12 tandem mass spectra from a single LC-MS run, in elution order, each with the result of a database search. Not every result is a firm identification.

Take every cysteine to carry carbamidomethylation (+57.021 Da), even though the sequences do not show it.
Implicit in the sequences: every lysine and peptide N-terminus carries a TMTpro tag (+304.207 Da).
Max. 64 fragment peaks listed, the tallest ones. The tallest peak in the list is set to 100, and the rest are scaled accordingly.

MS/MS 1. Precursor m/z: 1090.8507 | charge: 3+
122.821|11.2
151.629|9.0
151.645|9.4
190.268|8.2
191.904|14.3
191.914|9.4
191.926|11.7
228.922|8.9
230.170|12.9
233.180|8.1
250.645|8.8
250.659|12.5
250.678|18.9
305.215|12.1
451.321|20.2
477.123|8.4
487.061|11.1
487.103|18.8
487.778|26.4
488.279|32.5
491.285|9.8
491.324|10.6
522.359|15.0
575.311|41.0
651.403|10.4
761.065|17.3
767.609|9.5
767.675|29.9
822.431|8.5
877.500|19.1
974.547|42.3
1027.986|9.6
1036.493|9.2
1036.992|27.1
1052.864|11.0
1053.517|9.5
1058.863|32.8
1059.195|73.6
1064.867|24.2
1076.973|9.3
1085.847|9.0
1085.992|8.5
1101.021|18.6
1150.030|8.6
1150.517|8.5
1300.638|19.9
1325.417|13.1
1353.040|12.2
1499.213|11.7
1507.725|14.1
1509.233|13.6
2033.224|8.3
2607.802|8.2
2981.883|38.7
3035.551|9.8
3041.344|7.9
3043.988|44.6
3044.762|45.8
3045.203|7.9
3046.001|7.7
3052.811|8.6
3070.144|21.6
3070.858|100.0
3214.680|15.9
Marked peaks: 451.321: y1 +K; 522.359: y2 +A; 651.403: y3 +E; 877.500: y5 +PE; 974.547: y6 +P; 487.778: y6^2; 488.279: b2-H2O; 575.311: b3-H3PO4; 305.215: cleaved tag
Suggested sequence: SNS[Phospho]PENRVPTQQSEDDQPPEEAK, likely or S[Phospho]NSPENRVPTQQSEDDQPPEEAK, long shot
The peaks do not settle the modification site.

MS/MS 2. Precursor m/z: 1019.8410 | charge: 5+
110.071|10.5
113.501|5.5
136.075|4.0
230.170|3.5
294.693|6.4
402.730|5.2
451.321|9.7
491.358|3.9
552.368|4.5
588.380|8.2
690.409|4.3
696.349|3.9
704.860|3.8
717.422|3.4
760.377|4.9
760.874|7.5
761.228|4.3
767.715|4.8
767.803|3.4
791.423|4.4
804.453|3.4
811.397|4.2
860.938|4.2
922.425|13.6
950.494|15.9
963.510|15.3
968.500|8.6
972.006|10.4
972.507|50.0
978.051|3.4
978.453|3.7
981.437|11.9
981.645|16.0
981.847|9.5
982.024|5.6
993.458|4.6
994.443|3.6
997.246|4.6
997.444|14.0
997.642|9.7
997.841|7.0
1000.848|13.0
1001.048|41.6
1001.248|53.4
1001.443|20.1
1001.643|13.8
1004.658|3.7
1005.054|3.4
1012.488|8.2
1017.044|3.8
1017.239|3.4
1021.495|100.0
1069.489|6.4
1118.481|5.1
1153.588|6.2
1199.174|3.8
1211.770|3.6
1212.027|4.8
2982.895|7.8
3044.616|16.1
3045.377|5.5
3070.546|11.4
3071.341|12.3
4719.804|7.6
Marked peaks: 451.321: y1 +K; 588.380: y2 +H; 294.693: y2^2; 717.422: y3 +E; 804.453: y4 +S; 402.730: y4^2; 690.409: b4; 968.500: b6 +YD; 1153.588: b8 +GQ; 696.349: b10^2 +TH; 760.377: b11^2 +Q; 950.494: b6-H2O; 110.071: immonium H; 136.075: immonium Y; 760.874: b11^2 13C
Suggested sequence: QSGLYDGQTHQTVTNCAQDRES[Phospho]PDGS[Phospho]YTEEQSQESEHK, long shot or QSGLYDGQTHQTVTNCAQDRES[Phospho]PDGSYTEEQS[Phospho]QESEHK, long shot or QSGLYDGQTHQTVT[Phospho]NCAQDRES[Phospho]PDGSYTEEQSQESEHK, long shot or QSGLYDGQTHQTVTNCAQDRES[Phospho]PDGSYT[Phospho]EEQSQESEHK, long shot
The peaks do not settle the modification site.

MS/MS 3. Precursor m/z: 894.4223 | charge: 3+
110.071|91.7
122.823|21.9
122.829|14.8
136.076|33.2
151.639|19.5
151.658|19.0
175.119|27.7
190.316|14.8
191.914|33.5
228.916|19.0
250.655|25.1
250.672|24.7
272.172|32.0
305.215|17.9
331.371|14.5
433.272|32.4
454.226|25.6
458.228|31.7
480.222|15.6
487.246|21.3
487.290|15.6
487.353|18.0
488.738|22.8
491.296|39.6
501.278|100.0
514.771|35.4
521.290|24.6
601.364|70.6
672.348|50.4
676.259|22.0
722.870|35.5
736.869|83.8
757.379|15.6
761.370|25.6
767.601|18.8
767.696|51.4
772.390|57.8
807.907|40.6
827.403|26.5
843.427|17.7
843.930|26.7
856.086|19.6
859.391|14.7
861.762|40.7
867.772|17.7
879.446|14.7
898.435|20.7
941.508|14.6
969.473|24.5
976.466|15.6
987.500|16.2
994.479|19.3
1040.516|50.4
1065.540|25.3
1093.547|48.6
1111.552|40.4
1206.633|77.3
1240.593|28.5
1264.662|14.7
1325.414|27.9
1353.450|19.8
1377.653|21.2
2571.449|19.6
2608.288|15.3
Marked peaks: 175.119: y1 +R; 501.278: y5; 521.290: b2 +SE; 994.479: b7; 1093.547: b8 +V; 1206.633: b9 +L; 672.348: b10^2 +H; 736.869: b11^2 +E; 772.390: b12^2 +A; 807.907: b13^2 +A; 843.427: b14^2 +A; 827.403: y9-H3PO4; 898.435: y10-H3PO4; 969.473: y11-H3PO4; 1040.516: y12-H3PO4; 1111.552: y13-H3PO4; 1240.593: y14-H3PO4; 1377.653: y15-H3PO4; 976.466: b7-H2O; 861.762: parent-H3PO4^3; 110.071: immonium H; 305.215: cleaved tag; 843.930: b14^2 13C
Suggested sequence: SEQSNGSVLHEAAAAAADS[Phospho]PAGTR, near certain
Molecular formula: C100[13C]7H175N32[15N]2O44P
Share of listed intensity explained: 49%
Bond coverage: 11 of 23

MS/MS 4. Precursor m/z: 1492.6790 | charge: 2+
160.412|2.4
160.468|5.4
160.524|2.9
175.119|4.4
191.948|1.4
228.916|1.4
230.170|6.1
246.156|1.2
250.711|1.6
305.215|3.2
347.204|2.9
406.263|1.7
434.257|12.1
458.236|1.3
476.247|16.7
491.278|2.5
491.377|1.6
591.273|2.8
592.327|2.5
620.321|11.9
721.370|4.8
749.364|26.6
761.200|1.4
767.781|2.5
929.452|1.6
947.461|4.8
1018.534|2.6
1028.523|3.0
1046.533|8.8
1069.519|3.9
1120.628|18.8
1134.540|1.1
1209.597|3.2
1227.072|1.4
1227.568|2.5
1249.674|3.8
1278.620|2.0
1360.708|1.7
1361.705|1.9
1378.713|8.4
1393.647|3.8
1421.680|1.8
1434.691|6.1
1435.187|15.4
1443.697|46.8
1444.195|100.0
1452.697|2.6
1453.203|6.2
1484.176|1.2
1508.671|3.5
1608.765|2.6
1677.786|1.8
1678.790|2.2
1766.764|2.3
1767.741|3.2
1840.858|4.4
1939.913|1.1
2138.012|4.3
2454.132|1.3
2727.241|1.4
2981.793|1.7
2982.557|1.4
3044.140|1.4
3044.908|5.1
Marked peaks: 175.119: y1 +R; 246.156: y2 +A; 347.204: y3 +T; 476.247: y4 +E; 591.273: y5 +D; 1120.628: y7 +PK; 1249.674: y8 +E; 1378.713: y9 +E; 1608.765: y11 +DD; 434.257: b1 +E; 491.278: b2 +G; 620.321: b3 +E; 749.364: b4 +E; 947.461: b6 +PT; 1046.533: b7 +V; 1209.597: b8 +Y; 458.236: y4-H2O; 1360.708: y9-H2O; 1677.786: y12-H3PO4; 1840.858: y13-H3PO4; 1939.913: y14-H3PO4; 2138.012: y16-H3PO4; 1069.519: y16-H3PO4^2; 1227.072: y19-H3PO4^2; 929.452: b6-H2O; 1028.523: b7-H2O; 1278.620: b9-H3PO4; 1393.647: b10-H3PO4; 1508.671: b11-H3PO4; 1766.764: b13-H3PO4; 406.263: a1; 592.327: a3; 721.370: a4; 1018.534: a7; 1443.697: parent-H3PO4^2; 1484.176: parent-NH3^2; 305.215: cleaved tag; 1227.568: y19-H3PO4^2 13C; 1361.705: y9-H2O 13C; 1444.195: parent-H3PO4^2 13C; 1678.790: y12-H3PO4 13C
Suggested sequence: EGEEPTVYS[Phospho]DDEEPKDETAR, near certain
Molecular formula: C110[13C]14H193N26[15N]4O52P
Share of listed intensity explained: 82%
Bond coverage: 16 of 19

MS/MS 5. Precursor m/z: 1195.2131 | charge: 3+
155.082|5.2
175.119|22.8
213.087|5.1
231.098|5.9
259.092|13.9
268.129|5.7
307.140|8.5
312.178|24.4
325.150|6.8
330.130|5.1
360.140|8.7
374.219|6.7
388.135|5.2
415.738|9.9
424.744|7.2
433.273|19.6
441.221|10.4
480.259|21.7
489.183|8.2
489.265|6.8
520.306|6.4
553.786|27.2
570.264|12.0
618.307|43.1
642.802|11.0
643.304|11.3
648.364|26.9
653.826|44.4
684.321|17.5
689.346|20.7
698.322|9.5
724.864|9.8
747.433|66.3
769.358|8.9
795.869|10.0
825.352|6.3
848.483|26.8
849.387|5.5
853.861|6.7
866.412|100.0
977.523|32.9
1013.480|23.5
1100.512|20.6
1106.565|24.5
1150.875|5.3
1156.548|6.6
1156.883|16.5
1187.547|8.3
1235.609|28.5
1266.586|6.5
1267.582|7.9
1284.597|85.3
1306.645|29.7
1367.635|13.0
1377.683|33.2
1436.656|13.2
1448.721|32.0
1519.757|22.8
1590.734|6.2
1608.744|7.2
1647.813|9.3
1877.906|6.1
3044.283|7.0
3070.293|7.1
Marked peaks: 175.119: y1 +R; 312.178: y2 +H; 441.221: y3 +E; 570.264: y4 +E; 698.322: y5 +Q; 769.358: y6 +A; 866.412: y7 +P; 1013.480: y8 +F; 1100.512: y9 +S; 1187.547: y10 +S; 1284.597: y11 +P; 642.802: y11^2; 825.352: y14^2 +PST[Phospho]; 853.861: y15^2 +G; 433.273: b1 +Q; 520.306: b2 +S; 648.364: b3 +Q; 747.433: b4 +V; 848.483: b5 +T; 977.523: b6 +E; 1106.565: b7 +E; 1235.609: b8 +E; 1306.645: b9 +A; 1377.683: b10 +A; 1448.721: b11 +A; 1519.757: b12 +A; 1647.813: b13 +Q; 1877.906: b15 +TE; 849.387: y7-NH3; 1266.586: y11-H2O; 1267.582: y11-NH3; 1367.635: y12-H3PO4; 684.321: y12-H3PO4^2; 1608.744: y15-H3PO4; 155.082: GP internal; 213.087: TE-H2O internal; 231.098: TE internal; 259.092: EE internal; 330.130: EEA internal; 360.140: TEE internal; 388.135: EEE internal; 489.183: TEEE internal; 643.304: y11^2 13C
Suggested sequence: QSQVTEEEAAAAQTEGPST[Phospho]PSSFPAQEEHR, near certain
Molecular formula: C140[13C]7H229N40[15N]2O60P
Share of listed intensity explained: 74%
Bond coverage: 26 of 29

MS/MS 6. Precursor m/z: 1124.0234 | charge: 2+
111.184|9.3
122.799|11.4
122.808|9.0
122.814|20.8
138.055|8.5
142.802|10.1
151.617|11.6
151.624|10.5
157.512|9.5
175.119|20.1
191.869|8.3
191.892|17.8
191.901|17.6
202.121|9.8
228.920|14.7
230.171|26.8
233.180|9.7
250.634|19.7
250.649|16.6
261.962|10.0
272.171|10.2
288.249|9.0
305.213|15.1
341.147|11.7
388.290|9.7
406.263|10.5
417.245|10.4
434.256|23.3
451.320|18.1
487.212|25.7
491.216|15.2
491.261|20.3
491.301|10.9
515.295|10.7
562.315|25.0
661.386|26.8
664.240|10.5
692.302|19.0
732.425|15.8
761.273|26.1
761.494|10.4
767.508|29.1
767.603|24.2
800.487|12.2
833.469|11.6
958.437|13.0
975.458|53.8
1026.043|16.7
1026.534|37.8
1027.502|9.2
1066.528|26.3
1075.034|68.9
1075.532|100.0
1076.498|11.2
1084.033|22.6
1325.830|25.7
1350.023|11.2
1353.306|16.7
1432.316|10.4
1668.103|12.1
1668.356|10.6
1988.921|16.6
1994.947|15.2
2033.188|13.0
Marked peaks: 175.119: y1 +R; 417.245: y3 +LE; 692.302: y5 +CD; 975.458: y8 +PSV; 434.256: b1 +E; 562.315: b2 +Q; 661.386: b3 +V; 732.425: b4 +A; 833.469: b5 +T; 958.437: y8-NH3; 406.263: a1; 1075.034: parent-H3PO4^2; 305.213: cleaved tag; 1075.532: parent-H3PO4^2 13C
Suggested sequence: EQVATSGQS[Phospho]PSVCDLER, toss-up or EQVATS[Phospho]GQSPSVCDLER, toss-up
The peaks do not settle the modification site.

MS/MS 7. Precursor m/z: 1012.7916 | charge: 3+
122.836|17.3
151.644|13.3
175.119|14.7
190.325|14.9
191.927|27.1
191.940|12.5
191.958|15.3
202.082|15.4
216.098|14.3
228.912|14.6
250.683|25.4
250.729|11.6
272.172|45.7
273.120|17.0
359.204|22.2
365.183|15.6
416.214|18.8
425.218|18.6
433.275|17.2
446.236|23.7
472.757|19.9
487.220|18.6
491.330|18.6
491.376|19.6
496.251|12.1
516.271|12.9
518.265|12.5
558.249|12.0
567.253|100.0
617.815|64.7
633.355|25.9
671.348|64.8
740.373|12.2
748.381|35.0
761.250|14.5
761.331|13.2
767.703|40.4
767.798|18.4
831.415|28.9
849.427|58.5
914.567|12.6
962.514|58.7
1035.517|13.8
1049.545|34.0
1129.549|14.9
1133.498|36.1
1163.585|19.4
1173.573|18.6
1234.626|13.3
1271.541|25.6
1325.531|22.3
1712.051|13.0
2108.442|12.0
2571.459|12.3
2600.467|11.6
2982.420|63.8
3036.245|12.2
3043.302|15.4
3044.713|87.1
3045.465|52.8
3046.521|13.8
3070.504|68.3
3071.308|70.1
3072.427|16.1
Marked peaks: 175.119: y1 +R; 272.172: y2 +P; 359.204: y3 +S; 446.236: y4 +S; 671.348: y6 +PQ; 1133.498: y10; 567.253: y10^2; 433.275: b1 +Q; 633.355: b3 +AE; 748.381: b4 +D; 849.427: b5 +T; 962.514: b6 +I; 1049.545: b7 +S; 1163.585: b8 +N; 1234.626: b9 +A; 740.373: y7-H3PO4; 1035.517: y10-H3PO4; 518.265: y10-H3PO4^2; 558.249: y10-H2O^2; 831.415: b5-H2O; 273.120: SNA internal; 416.214: TISN internal
Suggested sequence: QAEDTISNASSQLSS[Phospho]PPTS[Phospho]PQSSPR, likely or QAEDTISNASSQLS[Phospho]SPPTS[Phospho]PQSSPR, long shot or QAEDTISNASS[Phospho]QLSSPPTS[Phospho]PQSSPR, long shot
The peaks do not settle the modification site.

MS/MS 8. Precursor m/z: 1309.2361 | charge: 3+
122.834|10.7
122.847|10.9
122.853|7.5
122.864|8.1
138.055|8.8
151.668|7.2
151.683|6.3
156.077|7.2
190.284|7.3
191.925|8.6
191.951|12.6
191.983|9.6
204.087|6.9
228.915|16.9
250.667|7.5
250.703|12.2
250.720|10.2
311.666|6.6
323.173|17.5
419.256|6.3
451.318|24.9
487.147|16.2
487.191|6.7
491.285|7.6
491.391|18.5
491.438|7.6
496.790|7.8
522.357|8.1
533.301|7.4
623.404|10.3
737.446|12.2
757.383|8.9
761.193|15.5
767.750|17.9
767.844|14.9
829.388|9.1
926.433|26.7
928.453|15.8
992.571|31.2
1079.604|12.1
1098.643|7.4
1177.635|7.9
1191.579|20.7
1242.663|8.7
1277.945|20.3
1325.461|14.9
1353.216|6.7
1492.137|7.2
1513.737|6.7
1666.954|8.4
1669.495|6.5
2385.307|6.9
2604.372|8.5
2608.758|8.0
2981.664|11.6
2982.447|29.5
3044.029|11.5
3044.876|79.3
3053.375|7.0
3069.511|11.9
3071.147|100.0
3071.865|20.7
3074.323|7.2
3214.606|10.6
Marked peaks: 451.318: y1 +K; 522.357: y2 +A; 623.404: y3 +T; 737.446: y4 +N; 992.571: y7 +PSA; 496.790: y7^2; 1079.604: y8 +S; 1242.663: y9 +Y; 419.256: b1 +N; 533.301: b2 +N; 1492.137: y24-NH3^2
Suggested sequence: NNPES[Phospho]DEET[Phospho]NTDEETEQSAVYSPSANTAK, long shot or NNPES[Phospho]DEETNTDEETEQS[Phospho]AVYSPSANTAK, long shot or NNPES[Phospho]DEETNT[Phospho]DEETEQSAVYSPSANTAK, long shot or NNPES[Phospho]DEETNTDEET[Phospho]EQSAVYSPSANTAK, long shot
The peaks do not settle the modification site.

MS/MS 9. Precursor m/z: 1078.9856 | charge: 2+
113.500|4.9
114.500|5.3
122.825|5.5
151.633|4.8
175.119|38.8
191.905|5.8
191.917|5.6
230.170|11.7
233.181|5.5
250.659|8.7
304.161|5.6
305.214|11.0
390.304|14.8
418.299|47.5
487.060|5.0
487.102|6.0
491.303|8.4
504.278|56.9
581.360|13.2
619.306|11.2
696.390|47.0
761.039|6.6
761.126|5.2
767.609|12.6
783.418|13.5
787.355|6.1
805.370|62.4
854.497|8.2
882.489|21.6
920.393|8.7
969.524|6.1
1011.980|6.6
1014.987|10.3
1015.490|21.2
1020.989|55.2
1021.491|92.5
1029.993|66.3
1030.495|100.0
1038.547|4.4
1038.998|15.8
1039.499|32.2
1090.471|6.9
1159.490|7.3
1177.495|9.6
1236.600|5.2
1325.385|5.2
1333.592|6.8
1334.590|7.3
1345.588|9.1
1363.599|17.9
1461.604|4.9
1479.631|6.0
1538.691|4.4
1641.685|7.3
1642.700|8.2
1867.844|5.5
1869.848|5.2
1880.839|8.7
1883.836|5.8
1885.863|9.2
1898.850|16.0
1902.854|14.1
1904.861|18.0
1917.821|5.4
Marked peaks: 175.119: y1 +R; 304.161: y2 +E; 504.278: y4 +SL; 619.306: y5 +D; 805.370: y7 +GE; 920.393: y8 +D; 418.299: b1 +L; 581.360: b2 +Y; 696.390: b3 +D; 783.418: b4 +S; 882.489: b5 +V; 969.524: b6 +S; 787.355: y7-H2O; 1090.471: y10-H3PO4; 1177.495: y11-H3PO4; 1363.599: y13-H3PO4; 1641.685: y15-H3PO4; 1038.547: b7-H3PO4; 1334.590: b9-H2O; 390.304: a1; 854.497: a5; 1029.993: parent-H3PO4^2; 305.214: cleaved tag; 1030.495: parent-H3PO4^2 13C; 1642.700: y15-H3PO4 13C
Suggested sequence: LYDSVSS[Phospho]TDGEDSLER, likely or LYDSVSST[Phospho]DGEDSLER, long shot
The peaks do not settle the modification site.

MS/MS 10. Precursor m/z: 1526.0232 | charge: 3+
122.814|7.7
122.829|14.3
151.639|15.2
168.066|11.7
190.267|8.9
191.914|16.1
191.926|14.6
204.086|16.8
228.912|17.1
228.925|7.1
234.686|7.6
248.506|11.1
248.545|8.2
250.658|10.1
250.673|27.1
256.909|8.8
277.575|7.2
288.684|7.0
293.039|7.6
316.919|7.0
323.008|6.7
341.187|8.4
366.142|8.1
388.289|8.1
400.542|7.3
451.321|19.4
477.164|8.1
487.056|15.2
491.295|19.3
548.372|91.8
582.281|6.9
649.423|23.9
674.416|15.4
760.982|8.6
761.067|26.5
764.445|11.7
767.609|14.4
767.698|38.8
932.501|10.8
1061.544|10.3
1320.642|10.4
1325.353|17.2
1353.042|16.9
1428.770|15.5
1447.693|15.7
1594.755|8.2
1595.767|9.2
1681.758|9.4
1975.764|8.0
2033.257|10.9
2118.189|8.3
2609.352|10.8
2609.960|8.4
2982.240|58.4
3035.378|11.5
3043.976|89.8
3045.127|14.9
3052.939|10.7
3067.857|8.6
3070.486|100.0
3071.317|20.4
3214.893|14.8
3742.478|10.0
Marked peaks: 451.321: y1 +K; 548.372: y2 +P; 649.423: y3 +T; 764.445: y4 +D; 2982.240: y23; 674.416: b3 +QQL; 932.501: b5 +EE; 1061.544: b6 +E; 1447.693: b9 +EEQ; 1594.755: b10 +F; 1681.758: b11 +S; 1595.767: b10 13C
Suggested sequence: QQLEEEEEQFSGVQM[Oxidation]DENVLNANS[Phospho]EEEM[Oxidation]EDTPK, likely or QQLEEEEEQFS[Phospho]GVQM[Oxidation]DENVLNANSEEEM[Oxidation]EDTPK, long shot
The peaks do not settle the modification site.

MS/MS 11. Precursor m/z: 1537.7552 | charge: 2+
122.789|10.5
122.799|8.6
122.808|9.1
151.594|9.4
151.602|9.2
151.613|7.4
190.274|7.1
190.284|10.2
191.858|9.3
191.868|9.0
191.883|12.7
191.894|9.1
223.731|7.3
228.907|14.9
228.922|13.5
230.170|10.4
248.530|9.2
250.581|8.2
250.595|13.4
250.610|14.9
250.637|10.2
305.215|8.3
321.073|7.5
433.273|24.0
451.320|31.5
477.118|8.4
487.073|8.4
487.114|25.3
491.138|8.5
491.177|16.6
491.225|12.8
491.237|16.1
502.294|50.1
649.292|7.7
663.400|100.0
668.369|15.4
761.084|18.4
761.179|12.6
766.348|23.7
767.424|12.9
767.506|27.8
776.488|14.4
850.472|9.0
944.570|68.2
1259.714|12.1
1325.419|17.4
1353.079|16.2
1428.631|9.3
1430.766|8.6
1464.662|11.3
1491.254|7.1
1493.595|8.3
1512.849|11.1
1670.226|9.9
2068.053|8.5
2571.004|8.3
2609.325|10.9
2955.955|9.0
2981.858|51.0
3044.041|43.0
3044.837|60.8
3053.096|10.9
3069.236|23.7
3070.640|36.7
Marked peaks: 451.320: y1 +K; 663.400: y3 +PD; 776.488: y4 +L; 944.570: y6 +PA; 1259.714: y9 +LSD; 1512.849: y12 +PGV; 433.273: b1 +Q; 502.294: b2-H3PO4; 766.348: b4-H3PO4; 1464.662: b10-H3PO4; 305.215: cleaved tag
Suggested sequence: QS[Phospho]PS[Phospho]PTLEEEPGVLSDPALPDK, very likely
Molecular formula: C116[13C]14H212N26[15N]4O50P2
Share of listed intensity explained: 32%
Bond coverage: 7 of 21

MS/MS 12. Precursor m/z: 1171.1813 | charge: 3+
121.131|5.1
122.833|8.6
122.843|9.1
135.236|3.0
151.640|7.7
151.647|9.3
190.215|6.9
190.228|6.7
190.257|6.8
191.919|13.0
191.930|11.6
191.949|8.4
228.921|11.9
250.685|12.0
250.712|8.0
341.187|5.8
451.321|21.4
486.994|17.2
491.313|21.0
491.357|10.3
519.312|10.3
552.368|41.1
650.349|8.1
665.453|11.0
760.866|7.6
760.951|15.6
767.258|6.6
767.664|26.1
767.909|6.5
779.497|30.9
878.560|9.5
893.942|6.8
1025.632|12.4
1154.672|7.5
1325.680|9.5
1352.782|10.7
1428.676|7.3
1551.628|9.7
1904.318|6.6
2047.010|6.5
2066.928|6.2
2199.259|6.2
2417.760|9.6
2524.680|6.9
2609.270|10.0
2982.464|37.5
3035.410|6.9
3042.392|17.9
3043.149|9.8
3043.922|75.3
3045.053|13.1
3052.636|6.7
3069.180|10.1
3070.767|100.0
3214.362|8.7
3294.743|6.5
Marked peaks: 451.321: y1 +K; 552.368: y2 +T; 665.453: y3 +I; 779.497: y4 +N; 878.560: y5 +V; 1025.632: y6 +F; 1154.672: y7 +E; 519.312: b2 +DV; 650.349: b3 +M; 491.313: a2
Suggested sequence: DVMS[Phospho]DETNNEETES[Phospho]PSQEFVNITK, toss-up or DVMSDET[Phospho]NNEETES[Phospho]PSQEFVNITK, long shot or DVMS[Phospho]DET[Phospho]NNEETESPSQEFVNITK, long shot or DVMS[Phospho]DETNNEETESPS[Phospho]QEFVNITK, long shot
The peaks do not settle the modification site.

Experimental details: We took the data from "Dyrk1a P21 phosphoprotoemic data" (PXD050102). The sample was taken from Mus musculus. The sample: material: whole brain; time: postnatal day 21; extract: phosphopeptide immunoaffinity enrichment. The sample was digested using trypsin. These are HCD spectra acquired on Orbitrap Fusion.